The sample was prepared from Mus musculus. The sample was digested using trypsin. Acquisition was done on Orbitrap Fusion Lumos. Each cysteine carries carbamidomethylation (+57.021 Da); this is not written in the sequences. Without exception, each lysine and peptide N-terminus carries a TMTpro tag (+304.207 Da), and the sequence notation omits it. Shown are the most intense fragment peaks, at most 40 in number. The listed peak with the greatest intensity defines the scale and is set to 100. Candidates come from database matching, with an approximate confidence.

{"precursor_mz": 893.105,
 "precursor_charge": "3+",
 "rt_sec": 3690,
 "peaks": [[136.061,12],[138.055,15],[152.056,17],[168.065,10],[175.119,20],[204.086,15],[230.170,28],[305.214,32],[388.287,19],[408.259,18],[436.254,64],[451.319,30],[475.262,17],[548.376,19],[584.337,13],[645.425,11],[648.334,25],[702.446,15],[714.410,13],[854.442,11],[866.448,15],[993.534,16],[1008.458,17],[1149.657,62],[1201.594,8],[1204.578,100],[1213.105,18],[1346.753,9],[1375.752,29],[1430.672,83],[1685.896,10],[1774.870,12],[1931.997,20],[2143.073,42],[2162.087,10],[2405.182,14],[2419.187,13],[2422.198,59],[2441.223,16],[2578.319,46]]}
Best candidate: MPDKS[+79.9663]PEPVDTTSETQAR
Probability: 0.90
Modifications: phosphorylation on S5
Monoisotopic mass: 2676.2963 Da
Explained intensity: 49%
Bond coverage: 7 of 17
Source protein: Proliferation marker protein Ki-67 (Mki67, E9PVX6)
Position in protein: 2541-2558
Protein's organism: Mus musculus
Observed mass: 2676.293 Da
Peak identities:
- y1, 175.12
- intact tag, 305.21
- a1, 408.26
- b1, 436.25
- y4, 475.26
- b3, 648.33
- y9, 1008.46
- b5-H3PO4, 1149.66
- y11, 1204.58
- b7-H3PO4, 1375.75
- y13, 1430.67
- y15-H3PO4, 1932.00